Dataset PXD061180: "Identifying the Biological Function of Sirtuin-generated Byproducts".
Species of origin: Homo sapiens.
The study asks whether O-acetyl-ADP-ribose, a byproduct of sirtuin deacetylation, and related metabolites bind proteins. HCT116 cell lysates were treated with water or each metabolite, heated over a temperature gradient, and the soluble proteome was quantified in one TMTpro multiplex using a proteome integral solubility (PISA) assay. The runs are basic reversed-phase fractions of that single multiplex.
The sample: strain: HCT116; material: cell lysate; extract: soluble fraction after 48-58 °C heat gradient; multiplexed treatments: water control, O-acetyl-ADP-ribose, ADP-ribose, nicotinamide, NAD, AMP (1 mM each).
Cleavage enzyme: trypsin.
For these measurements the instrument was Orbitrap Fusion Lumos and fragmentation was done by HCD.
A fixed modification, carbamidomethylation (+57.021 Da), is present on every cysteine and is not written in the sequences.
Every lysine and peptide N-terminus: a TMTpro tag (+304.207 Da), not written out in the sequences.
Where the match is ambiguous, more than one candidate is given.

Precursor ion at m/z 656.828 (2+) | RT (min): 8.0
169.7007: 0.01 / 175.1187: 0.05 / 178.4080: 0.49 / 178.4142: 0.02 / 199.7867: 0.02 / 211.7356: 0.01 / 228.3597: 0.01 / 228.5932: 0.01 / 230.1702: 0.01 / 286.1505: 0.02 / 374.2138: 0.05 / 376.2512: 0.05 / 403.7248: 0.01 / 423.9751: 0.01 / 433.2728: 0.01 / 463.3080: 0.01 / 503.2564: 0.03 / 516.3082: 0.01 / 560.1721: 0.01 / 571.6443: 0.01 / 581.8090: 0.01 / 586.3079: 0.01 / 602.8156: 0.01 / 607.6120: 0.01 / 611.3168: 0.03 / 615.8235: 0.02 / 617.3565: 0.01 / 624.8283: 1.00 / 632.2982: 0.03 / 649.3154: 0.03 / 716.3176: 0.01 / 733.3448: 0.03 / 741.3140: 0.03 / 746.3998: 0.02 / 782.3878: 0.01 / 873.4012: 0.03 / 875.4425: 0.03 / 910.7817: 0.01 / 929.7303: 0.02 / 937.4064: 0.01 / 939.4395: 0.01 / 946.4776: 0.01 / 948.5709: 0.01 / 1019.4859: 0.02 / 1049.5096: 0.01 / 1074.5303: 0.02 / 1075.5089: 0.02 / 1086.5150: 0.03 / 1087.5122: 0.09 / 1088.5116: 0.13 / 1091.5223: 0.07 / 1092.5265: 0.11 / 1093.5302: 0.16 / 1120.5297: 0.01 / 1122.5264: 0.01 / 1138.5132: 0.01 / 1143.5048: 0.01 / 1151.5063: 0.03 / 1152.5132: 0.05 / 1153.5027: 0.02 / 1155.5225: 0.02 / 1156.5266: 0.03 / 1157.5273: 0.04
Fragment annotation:
175.1187,y1
286.1505,y2-17
374.2138,y3
376.2512,b1
433.2728,b2
503.2564,y4
516.3082,b3-64
617.3565,b4-64
624.8283,p-64^2
632.2982,y5
716.3176,y6-17
733.3448,y6
746.3998,b5-64
873.4012,y8-64
875.4425,b6-64
937.4064,y8
939.4395,b6
946.4776,b7-64
1074.5303,b8-64
1120.5297,b8-18
Assignment: AGM(ox)TEEAQR
Confidence: 90%
PTMs: oxidation on M3; Calculated mass: 1311.6414 Da; Intensity explained: 46%; Backbone bonds with an ion: 7 of 8; Source protein: Nuclear pore complex protein Nup107 (NUP107, P57740); Position in protein: 356-364